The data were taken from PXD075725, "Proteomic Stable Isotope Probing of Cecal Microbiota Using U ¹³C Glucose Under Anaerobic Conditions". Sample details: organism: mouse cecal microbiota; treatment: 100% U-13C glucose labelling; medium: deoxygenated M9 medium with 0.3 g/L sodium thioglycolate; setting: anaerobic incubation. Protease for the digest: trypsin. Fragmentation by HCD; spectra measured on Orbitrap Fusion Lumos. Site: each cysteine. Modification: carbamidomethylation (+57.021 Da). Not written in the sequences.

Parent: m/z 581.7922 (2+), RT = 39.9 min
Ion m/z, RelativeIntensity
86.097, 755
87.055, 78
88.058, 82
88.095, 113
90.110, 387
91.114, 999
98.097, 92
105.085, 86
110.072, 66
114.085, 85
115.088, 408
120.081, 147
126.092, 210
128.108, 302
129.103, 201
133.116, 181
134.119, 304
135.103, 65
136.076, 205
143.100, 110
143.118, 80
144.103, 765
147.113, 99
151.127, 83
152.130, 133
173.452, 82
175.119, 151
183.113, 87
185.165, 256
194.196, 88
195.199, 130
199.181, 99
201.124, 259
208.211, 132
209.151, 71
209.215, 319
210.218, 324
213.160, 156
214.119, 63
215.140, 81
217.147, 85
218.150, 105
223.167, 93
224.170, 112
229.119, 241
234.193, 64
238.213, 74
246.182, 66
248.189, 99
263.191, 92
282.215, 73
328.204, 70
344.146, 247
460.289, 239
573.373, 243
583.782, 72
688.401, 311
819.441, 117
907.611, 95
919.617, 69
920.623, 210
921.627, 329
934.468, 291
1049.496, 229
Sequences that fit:
  IDDMDISVVR [99%]
Modified residues: none
Error: -0.1 ppm
Matched intensity: 26%
Bond coverage: 7 of 9
Fragment assignments: 86.097: imm. L/I, 175.119: y1, 201.124: a2, 229.119: b2, 344.146: b3, 460.289: y4, 573.373: y5, 688.401: y6, 819.441: y7, 934.468: y8, 1049.496: y9